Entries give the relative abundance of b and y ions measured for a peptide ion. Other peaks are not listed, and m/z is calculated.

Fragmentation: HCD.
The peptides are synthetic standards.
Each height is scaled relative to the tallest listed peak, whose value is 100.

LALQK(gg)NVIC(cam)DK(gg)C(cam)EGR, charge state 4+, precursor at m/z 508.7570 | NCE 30
519.708: 100 y7++;
576.250: 83 y8++;
185.128: 60 b2;
521.214: 60 y4;
1038.409: 59 y7;
878.378: 49 y6;
232.140: 35 y2;
803.875: 30 y11++;
361.183: 28 y3;
763.352: 22 y5;
175.119: 19 y1;
616.633: 18 y13+++;
382.179: 15 y5++;
782.452: 13 b6;
625.784: 12 y9++;
1151.493: 12 y8;
640.312: 11 y14+++;
867.904: 11 y12++;
426.271: 10 b4;
439.693: 10 y6++;
578.939: 10 y12+++;
682.806: 8 y10++;
881.520: 8 b7;
298.213: 7 b3;
668.409: 7 b5;
391.730: 5 b6++;
536.252: 4 y11+++

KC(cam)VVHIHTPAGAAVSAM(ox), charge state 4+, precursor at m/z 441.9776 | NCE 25
671.856: 100 b13++;
166.053: 86 y1;
636.338: 69 b12++;
600.819: 40 b11++;
237.090: 23 y2;
488.263: 17 b8++;
324.122: 15 y3;
721.390: 14 b14++;
424.561: 13 b12+++;
400.882: 12 b11+++;
572.308: 12 b10++;
381.875: 10 b10+++;
510.273: 10 b15+++;
423.191: 7 y4;
448.240: 7 b13+++;
437.739: 6 b7++;
494.228: 5 y5;
764.906: 5 b15++;
624.329: 2 b5;
975.519: 2 b8;
325.845: 1 b8+++;
533.952: 1 b16+++;
737.413: 1 b6;
874.472: 1 b7

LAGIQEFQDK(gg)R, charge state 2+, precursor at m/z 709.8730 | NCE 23
617.812: 100 y9++;
1064.512: 90 y7;
936.453: 58 y6;
417.257: 50 y2;
807.411: 47 y5;
653.331: 43 y10++;
355.234: 31 b4;
242.150: 29 b3;
660.342: 29 y4;
1002.489: 25 b9;
483.293: 20 b5;
532.284: 19 y3;
589.302: 19 y8++;
532.760: 18 y7++;
612.335: 16 b6;
1234.617: 12 y9;
175.119: 11 y1;
759.404: 10 b7;
185.128: 9 b2;
887.462: 7 b8;
1244.627: 6 b10;
1177.596: 2 y8

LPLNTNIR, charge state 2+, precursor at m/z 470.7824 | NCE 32
617.337: 100 y5;
730.421: 98 y6;
414.240: 93 y7++;
827.473: 41 y7;
211.144: 38 b2;
503.294: 19 y4;
175.119: 7 y1;
402.246: 5 y3;
324.228: 2 b3;
653.362: 2 b6

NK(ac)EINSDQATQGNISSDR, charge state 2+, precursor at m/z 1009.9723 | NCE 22
464.210: 100 y4;
748.358: 89 y7;
285.156: 76 b2;
414.198: 76 b3;
977.465: 71 y9;
1492.662: 69 y14;
527.282: 67 b4;
876.417: 57 y8;
1048.502: 51 y10;
1378.619: 49 y13;
1176.560: 41 y11;
1042.480: 37 b9;
377.178: 36 y3;
1555.735: 34 b14;
1291.587: 33 y12;
1605.746: 32 y15;
641.325: 31 b5;
1271.586: 29 b11;
1143.528: 27 b10;
971.443: 25 b8;
1734.789: 25 y16;
577.294: 24 y5;
843.384: 23 b7;
728.357: 19 b6;
175.119: 14 y1;
1442.651: 14 b13;
290.146: 13 y2;
867.898: 6 y16++;
691.337: 5 y6

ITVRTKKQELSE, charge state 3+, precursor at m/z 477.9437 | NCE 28
659.870: 100 y11++;
642.885: 56 b11++;
599.369: 49 b10++;
148.060: 42 y1;
609.346: 33 y10++;
235.092: 30 y2;
542.827: 28 b9++;
215.139: 9 b2;
699.451: 4 b6;
414.277: 2 b7++;
470.309: 2 b4;
559.812: 2 y9++;
733.373: 2 y6;
827.546: 1 b7;
1084.647: 1 b9

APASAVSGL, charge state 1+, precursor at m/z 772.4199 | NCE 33
327.166: 100 b4;
398.203: 89 b5;
497.272: 47 b6;
169.097: 41 b2;
240.134: 29 b3;
276.155: 18 y3;
584.304: 13 b7;
701.383: 7 y8;
189.123: 5 y2;
375.224: 5 y4;
641.325: 5 b8;
132.102: 4 y1;
533.293: 3 y6;
446.261: 2 y5

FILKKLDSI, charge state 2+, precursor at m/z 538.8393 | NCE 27
816.519: 100 y7;
261.160: 43 b2;
703.435: 30 y6;
408.763: 27 y7++;
465.305: 20 y8++;
575.340: 16 y5;
219.134: 13 y2;
429.776: 10 b7++;
858.545: 10 b7;
473.292: 6 b8++;
743.518: 6 b6;
374.244: 5 b3;
929.603: 5 y8;
132.102: 4 y1;
630.434: 3 b5;
945.577: 3 b8;
334.161: 2 y3

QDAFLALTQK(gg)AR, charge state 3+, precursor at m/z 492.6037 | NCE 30
717.400: 100 y5;
616.353: 68 y4;
488.294: 45 y3;
830.484: 24 y6;
246.156: 23 y2;
359.204: 20 y5++;
646.320: 18 b6;
901.521: 13 y7;
415.746: 11 y6++;
175.119: 10 y1;
575.282: 10 b5;
462.198: 7 b4;
244.093: 6 b2;
315.130: 6 b3;
308.680: 5 y4++;
451.264: 5 y7++;
507.806: 5 y8++;
759.404: 3 b7;
1014.605: 3 y8;
244.651: 1 y3++

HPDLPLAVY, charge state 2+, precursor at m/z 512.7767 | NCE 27
744.404: 100 b7;
182.081: 45 y1;
843.472: 36 b8;
673.367: 27 b6;
281.150: 18 y2;
372.706: 13 b7++;
463.230: 9 b4;
280.645: 8 b5++;
235.119: 5 b2;
337.187: 4 b6++

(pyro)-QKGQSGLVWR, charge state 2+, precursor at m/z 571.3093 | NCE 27
717.404: 100 y6;
361.198: 77 y2;
630.372: 66 y5;
902.484: 60 y8;
460.267: 52 y3;
240.134: 50 b2;
425.214: 35 b4;
175.119: 30 y1;
781.420: 23 b8;
512.246: 18 b5;
573.351: 15 y4;
682.352: 14 b7;
297.156: 10 b3;
845.463: 10 y7;
967.500: 8 b9;
484.253: 4 b9++;
569.268: 4 b6;
515.793: 3 y9++;
423.235: 2 y7++

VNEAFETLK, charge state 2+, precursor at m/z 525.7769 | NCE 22
837.435: 100 y7;
637.356: 61 y5;
214.119: 56 b2;
708.393: 50 y6;
951.478: 45 y8;
343.161: 24 b3;
476.243: 23 y8++;
490.287: 16 y4;
414.198: 10 b4;
361.245: 7 y3;
147.113: 5 y1;
260.197: 3 y2;
419.221: 2 y7++;
561.267: 2 b5